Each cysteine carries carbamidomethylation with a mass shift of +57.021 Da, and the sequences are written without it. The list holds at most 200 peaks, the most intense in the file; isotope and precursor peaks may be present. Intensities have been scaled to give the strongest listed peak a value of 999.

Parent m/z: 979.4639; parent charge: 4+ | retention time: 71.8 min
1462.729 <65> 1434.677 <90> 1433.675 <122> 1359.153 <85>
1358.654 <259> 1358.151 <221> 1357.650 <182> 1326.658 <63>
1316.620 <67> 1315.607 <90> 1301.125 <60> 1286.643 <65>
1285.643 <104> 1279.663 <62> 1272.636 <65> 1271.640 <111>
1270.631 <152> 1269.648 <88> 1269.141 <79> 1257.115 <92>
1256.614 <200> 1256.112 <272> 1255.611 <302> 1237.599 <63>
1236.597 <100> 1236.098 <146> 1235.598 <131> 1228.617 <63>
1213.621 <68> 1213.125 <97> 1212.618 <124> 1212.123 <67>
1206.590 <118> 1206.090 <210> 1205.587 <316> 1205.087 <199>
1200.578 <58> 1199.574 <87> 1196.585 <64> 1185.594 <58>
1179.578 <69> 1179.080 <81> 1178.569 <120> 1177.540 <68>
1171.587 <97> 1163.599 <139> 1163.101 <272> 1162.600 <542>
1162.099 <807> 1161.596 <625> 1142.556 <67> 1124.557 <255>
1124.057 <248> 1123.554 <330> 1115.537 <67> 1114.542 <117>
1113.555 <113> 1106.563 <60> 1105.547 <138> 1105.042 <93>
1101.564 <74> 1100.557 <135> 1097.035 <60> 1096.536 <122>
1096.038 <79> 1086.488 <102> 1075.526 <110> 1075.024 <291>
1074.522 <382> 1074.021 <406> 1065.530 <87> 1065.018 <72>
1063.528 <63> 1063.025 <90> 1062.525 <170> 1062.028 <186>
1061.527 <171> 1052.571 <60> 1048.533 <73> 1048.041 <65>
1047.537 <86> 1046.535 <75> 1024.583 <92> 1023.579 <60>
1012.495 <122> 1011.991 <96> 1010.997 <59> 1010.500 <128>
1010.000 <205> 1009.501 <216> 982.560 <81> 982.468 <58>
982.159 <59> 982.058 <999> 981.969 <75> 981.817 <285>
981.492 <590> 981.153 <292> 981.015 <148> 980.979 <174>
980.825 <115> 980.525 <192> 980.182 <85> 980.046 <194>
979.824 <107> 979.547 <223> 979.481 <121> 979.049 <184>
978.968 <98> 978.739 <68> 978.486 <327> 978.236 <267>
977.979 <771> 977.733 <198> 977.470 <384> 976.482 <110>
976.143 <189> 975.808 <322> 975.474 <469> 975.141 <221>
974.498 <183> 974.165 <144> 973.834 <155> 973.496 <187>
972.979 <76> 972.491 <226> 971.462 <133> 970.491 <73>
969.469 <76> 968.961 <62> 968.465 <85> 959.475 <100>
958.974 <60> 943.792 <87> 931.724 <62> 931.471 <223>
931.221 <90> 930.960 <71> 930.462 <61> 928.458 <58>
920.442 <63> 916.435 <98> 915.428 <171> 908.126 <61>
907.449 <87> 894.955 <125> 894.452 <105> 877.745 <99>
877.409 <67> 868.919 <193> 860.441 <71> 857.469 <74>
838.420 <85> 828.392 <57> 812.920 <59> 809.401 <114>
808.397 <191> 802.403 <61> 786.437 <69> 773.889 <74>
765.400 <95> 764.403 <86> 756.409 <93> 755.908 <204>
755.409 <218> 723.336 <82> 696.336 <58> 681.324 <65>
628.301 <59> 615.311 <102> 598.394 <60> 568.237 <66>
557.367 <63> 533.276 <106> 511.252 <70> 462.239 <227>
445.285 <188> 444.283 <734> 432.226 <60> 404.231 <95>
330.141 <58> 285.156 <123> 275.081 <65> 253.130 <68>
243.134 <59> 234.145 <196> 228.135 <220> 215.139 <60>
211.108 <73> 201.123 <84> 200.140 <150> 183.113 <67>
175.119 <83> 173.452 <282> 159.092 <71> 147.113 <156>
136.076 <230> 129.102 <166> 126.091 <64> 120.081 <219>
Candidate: DLMVDRNAFDKIQQAGGYVSFNCGGAQDANDLPISK
How sure: very strong, 99%
Also possible: none found
Elemental formula: C167H260N48O57S2 | Monoisotopic mass: 3913.8363 Da | Matched intensity: 22% | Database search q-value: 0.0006 | Neutral mass: 3913.826 Da | Residues whose order the peaks leave open: D1-D5, R6-A8, F9-D10, K11-Q13, Q14-G17, N30-D31, P33-I34
Assignments: Imm-F = 120.081, y1-H2O = 129.102, Imm-Y = 136.076, y1 = 147.113, a2 = 201.123, b2-H2O = 211.108, y2 = 234.145, internal CGG = 275.081, y4 = 444.283, y4 13C = 445.285, internal AFDK = 462.239, y5 = 557.367, y14++ = 723.336, b13++ = 773.889, y7 = 786.437, y8 = 857.469, b23+++ = 877.409, b23+++ 13C = 877.745, b8 = 915.428, b8 13C = 916.435, b17++ = 930.462, b17++ 13C = 930.960, y9 = 972.491, y9 13C = 973.496, y9 13C2 = 974.498, b18++ = 1011.991, b18++ 13C = 1012.495, b19++ = 1061.527, b19++ 13C = 1062.028, b19++ 13C2 = 1062.525, b19++ 13C3 = 1063.025, b20-H2O++ = 1096.038, b20-NH3++ = 1096.536, b20-NH3++ 13C = 1097.035, y10 = 1100.557, y10 13C = 1101.564, b20++ = 1105.042, b20++ 13C = 1105.547, y31+++ = 1114.542, y11 = 1171.587, b10 = 1177.540, b21++ = 1178.569, b21++ 13C = 1179.080, b21++ 13C2 = 1179.578, y12 = 1228.617, b22++ = 1235.598, b22++ 13C = 1236.098, b22++ 13C2 = 1236.597, y13 = 1285.643, y13 13C = 1286.643, b23++ = 1315.607

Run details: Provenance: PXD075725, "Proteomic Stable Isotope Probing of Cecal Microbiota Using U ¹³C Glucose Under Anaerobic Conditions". Conditions of this sample: organism: mouse cecal microbiota; treatment: 100% U-13C glucose labelling; medium: deoxygenated M9 medium with 0.3 g/L sodium thioglycolate; setting: anaerobic incubation. Digestion: trypsin. Peptides were fragmented with HCD and the spectra were recorded on Orbitrap Fusion Lumos.